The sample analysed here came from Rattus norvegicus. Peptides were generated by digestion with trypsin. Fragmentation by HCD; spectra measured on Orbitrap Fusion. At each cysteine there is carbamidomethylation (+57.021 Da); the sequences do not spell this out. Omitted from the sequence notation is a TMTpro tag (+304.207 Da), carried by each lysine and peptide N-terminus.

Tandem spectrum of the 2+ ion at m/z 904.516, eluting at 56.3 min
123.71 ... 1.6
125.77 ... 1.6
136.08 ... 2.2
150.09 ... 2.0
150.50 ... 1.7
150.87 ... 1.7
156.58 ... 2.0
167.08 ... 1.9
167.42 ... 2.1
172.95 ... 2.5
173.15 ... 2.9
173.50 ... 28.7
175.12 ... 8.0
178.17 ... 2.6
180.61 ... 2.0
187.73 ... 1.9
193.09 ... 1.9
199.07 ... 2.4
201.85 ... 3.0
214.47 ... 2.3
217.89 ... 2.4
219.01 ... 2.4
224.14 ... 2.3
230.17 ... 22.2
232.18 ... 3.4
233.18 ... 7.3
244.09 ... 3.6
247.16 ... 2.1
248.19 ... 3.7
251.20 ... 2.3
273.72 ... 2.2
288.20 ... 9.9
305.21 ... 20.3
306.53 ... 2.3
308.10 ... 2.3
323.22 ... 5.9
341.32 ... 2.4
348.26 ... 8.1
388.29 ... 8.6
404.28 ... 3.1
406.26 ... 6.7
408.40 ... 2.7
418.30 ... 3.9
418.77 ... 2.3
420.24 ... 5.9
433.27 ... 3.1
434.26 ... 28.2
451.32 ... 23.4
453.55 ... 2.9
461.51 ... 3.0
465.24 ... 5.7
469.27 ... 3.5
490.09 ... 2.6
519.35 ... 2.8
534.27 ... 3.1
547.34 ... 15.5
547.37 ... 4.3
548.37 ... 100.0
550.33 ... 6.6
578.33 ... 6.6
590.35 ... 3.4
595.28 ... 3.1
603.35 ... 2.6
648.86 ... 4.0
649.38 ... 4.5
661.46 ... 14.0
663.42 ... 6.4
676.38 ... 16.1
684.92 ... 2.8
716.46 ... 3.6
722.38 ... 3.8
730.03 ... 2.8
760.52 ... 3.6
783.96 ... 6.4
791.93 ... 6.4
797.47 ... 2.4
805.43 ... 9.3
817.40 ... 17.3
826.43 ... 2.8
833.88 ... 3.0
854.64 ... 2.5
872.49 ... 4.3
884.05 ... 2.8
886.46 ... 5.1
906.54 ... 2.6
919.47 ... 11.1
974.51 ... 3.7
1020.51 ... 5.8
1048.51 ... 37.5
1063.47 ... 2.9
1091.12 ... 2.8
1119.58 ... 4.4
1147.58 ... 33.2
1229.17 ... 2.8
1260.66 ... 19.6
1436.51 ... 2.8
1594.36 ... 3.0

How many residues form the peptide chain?
The peptide is 10 residues long.

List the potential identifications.
- ELEENEVIPK (99%)

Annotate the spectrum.
244.09 is int EN, 305.21 is whole tag, 406.26 is a1, 434.26 is b1, 451.32 is y1, 519.35 is a2, 547.34 is b2, 548.37 is y2, 661.46 is y3, 676.38 is b3, 760.52 is y4, 805.43 is b4, 919.47 is b5, 1020.51 is a6, 1048.51 is b6, 1119.58 is a7, 1147.58 is b7, 1260.66 is b8

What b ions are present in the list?
b1, b2, b3, b4, b5, b6, b7 and b8.